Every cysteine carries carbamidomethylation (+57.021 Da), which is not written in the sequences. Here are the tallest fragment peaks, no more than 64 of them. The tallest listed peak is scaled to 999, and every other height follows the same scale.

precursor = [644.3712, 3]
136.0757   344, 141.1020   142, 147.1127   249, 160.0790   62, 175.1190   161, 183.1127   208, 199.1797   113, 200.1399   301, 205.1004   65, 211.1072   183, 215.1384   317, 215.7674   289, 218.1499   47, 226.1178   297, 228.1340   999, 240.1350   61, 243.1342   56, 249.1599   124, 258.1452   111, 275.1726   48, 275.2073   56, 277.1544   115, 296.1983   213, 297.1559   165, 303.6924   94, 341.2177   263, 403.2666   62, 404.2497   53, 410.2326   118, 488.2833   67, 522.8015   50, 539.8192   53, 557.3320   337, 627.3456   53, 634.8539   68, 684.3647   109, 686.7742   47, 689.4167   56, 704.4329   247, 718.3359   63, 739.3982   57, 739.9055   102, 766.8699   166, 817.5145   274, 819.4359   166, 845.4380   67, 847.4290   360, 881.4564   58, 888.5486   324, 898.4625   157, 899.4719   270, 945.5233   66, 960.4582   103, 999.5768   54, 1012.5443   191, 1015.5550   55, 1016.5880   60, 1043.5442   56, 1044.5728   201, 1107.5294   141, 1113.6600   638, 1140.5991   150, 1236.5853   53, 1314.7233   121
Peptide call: INILYSNPQALTTVQKK
Confidence: 0.99
PTMs: none
Molecular formula: C87H147N23O26
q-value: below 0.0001
Order not shown by the fragments: I1-N2, S6-N7, P8-Q9, T12-V14
Fragment annotation:
- 136.08: immonium Y
- 147.11: y(1)+
- 200.14: a(2)+
- 211.11: b(2)-NH3+
- 215.14: int LT
- 226.12: int PQ
- 228.13: b(2)+
- 249.16: int LY-CO
- 275.21: y(2)+
- 277.15: int LY
- 297.16: int PQA
- 341.22: b(3)+
- 403.27: y(3)+
- 557.33: y(10)++
- 704.43: y(6)+
- 739.40: y(13)++
- 739.91: y(13)++ M+1
- 817.51: y(7)+
- 888.55: y(8)+
- 898.46: b(8)-NH3+
- 999.58: y(9)-NH3+
- 1015.56: a(9)+
- 1043.54: b(9)+
- 1113.66: y(10)+
- 1314.72: y(12)+

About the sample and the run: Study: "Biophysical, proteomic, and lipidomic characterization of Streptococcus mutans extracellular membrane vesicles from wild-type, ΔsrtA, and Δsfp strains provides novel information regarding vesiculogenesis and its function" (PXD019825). The sample under study is from Streptococcus mutans serotype C. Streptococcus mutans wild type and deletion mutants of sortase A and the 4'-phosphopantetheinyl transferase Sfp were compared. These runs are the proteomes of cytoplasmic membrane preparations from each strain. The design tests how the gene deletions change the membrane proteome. Sample details: material: cytoplasmic membrane; medium: Terleckyj defined medium; genotype: srtA deletion. The proteins had been digested by trypsin. Mass spectrometer used: Q Exactive HF.